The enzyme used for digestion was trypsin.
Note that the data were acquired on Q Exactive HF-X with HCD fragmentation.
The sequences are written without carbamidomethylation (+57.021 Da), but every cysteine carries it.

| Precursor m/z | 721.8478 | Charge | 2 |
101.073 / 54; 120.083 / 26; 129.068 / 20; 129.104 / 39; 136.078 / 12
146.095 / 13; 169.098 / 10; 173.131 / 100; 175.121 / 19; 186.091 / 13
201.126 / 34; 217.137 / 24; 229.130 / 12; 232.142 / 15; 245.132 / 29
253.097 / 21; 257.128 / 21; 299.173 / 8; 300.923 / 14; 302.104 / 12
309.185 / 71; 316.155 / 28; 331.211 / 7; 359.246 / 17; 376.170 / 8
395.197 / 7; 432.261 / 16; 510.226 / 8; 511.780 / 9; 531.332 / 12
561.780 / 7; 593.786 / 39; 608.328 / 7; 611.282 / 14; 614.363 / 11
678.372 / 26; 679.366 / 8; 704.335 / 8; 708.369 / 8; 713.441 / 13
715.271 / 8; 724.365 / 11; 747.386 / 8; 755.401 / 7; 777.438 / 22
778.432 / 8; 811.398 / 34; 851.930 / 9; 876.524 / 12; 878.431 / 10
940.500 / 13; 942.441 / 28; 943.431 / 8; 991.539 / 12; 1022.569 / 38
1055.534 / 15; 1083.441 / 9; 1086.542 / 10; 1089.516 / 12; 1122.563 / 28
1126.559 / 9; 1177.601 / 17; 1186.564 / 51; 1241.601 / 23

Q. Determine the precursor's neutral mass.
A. Mass (neutral) 1441.681 Da, computed as (m/z − 1.00728) × 2.

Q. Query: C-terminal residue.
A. K (lysine).

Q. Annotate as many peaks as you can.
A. {"101.073": "a2", "120.083": "imm F", "129.068": "b2", "129.104": "y1-H2O", "229.130": "a3", "257.128": "b3", "510.226": "y4", "593.786": "y10++", "611.282": "y5", "724.365": "y6", "811.398": "y7", "942.441": "y8", "1089.516": "y9", "1122.563": "y10-CH4SO", "1186.564": "y10"}

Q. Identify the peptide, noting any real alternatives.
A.
  AGQPFMSLTDM[+15.9949]TK (very strong, 99%)

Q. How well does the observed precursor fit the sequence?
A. m/z (calc) = 721.8363; error = +15.9 ppm.

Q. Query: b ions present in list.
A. b2 and b3.